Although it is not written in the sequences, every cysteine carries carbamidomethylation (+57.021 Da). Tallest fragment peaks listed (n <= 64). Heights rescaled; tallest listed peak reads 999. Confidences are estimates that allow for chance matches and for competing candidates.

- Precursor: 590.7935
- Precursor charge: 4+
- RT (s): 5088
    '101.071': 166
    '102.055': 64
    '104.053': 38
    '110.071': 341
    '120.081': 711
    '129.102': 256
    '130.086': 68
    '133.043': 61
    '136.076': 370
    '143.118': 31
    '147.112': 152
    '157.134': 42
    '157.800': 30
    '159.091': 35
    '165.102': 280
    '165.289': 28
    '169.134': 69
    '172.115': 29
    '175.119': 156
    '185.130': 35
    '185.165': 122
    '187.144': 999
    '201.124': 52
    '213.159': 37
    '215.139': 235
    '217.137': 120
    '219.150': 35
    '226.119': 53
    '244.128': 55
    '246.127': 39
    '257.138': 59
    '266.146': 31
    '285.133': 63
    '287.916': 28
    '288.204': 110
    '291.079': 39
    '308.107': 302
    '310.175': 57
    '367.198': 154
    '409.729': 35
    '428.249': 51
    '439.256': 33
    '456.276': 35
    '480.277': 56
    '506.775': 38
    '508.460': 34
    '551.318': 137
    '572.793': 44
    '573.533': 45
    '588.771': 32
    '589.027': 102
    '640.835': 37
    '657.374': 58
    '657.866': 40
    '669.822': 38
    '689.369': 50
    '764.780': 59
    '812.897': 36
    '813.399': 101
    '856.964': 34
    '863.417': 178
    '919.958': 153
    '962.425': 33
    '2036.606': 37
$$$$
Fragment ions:
102.055: immonium E
110.071: immonium H
120.081: immonium F
129.102: y1-H2O+
130.086: y1-NH3+
133.043: immonium C(cam)
136.076: immonium Y
147.112: y1+
157.134: int. AI-CO
185.130: int. AI
185.165: int. LV-CO
187.144: a2+
213.159: int. LV
215.139: b2+
308.107: int. FC
310.175: y2+
367.198: y3+
439.256: y8++
480.277: y4+
551.318: y5+
640.835: y11++
689.369: y12++
812.897: y14++
863.417: y15++
919.958: y16++
Possible peptides:
1) TIFCLTCSPHHENLVAIGYK (prob. 0.99)
Elemental formula: C105H162N28O30S2 | Theoretical neutral mass: 2359.1453 Da | Backbone bonds with an ion: 12 of 19 | Source protein: Gem-associated protein 5 (Gemin5, Q8BX17) | Location: 153-172 | Protein's organism: Mus musculus | Precursor neutral mass: 2359.145 Da

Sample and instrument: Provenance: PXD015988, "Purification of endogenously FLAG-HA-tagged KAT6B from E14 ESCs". The sample originates from Mus musculus. Experimental condition: strain: E14 embryonic stem cells; material: nuclear extract; genotype: endogenous N-terminal FLAG-HA-tagged Kat6b; treatment: FLAG affinity purification, bait KAT6B; extract: anti-FLAG pull-down eluate, in-gel trypsin digest. Proteolysis: trypsin. Fragmentation by HCD; spectra measured on Orbitrap Fusion Lumos.